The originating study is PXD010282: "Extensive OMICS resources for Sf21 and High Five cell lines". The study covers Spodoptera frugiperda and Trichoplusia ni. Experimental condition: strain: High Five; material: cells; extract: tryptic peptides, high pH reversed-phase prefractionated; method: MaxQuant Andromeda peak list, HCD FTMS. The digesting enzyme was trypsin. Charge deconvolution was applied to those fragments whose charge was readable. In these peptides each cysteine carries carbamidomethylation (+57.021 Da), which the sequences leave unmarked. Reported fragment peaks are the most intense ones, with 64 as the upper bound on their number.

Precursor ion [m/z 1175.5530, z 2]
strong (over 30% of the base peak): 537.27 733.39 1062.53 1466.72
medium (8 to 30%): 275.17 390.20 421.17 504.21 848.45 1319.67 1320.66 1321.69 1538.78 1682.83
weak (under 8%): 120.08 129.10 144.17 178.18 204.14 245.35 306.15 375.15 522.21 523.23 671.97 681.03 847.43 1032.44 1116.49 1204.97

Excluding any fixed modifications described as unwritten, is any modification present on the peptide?
No, none.

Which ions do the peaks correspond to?
733.39: y7, 1466.72: y14, 1062.53: y10, 537.27: y5, 390.20: y4, 504.21: b5-H2O, 421.17: b4, 275.17: y3, 1319.67: y13, 847.43: y8, 306.15: b3, 204.14: y2, 522.21: b5, 375.15: int(GTDT), 120.08: immonium F, 129.10: y1-H2O

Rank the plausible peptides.
FGTDTFGSAFGSISQNPVFDAGK
Match confidence: 99%